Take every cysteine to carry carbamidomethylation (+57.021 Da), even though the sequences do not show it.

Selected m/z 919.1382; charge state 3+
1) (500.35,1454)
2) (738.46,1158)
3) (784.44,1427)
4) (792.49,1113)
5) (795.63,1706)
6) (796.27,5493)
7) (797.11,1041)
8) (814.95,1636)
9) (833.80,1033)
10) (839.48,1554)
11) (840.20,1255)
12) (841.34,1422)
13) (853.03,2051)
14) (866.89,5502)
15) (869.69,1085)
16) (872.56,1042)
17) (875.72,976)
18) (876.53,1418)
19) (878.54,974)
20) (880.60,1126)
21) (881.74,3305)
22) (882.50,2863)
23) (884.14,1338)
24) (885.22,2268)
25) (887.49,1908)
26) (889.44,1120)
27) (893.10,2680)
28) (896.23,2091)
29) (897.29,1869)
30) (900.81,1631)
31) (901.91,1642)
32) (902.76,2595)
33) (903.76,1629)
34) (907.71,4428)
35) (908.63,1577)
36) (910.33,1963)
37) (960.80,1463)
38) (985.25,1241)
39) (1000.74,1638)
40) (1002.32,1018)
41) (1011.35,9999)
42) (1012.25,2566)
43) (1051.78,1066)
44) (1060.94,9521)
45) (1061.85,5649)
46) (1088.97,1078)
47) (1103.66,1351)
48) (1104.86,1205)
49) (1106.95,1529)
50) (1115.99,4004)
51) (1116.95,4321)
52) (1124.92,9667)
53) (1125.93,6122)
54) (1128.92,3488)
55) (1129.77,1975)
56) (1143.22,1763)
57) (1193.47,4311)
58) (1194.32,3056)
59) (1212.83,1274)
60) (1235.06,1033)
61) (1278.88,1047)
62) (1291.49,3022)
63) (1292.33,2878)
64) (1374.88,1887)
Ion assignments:
500.35: y4
792.49: y6
839.48: y14 2+
896.23: y15 2+
960.80: y16 2+
1011.35: y17 2+
1060.94: y18 2+
1124.92: y19 2+
1193.47: y20 2+
881.74: y23 3+
1128.92: b20 2+
1291.49: y10 or b23 2+
Shortlist:
- ISGLHQVTELGSELVRDEYEPIDR	90%
Formula: C119H191N33O42
Calculated mass: 2754.3824 Da
Mass error: +3.7 ppm
Backbone bonds with an ion: 10 of 23
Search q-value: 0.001
From protein: Alba_-_putative (LINF_340031800, A0A6L0XNY9)
Species: Leishmania infantum

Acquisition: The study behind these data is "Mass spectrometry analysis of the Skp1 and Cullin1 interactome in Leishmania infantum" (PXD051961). Sample: Leishmania infantum. Sample conditions: material: promastigote cells; genotype: 3xmyc-mCherry::CUL1 tagged; treatment: anti-myc pull-down, bait CUL1; extract: anti-myc immunoprecipitate, on-bead tryptic digest. The digest was prepared with trypsin. Recorded with CID fragmentation (instrument: LTQ Orbitrap Velos). MS2 resolution: low (0.5 m/z tolerance).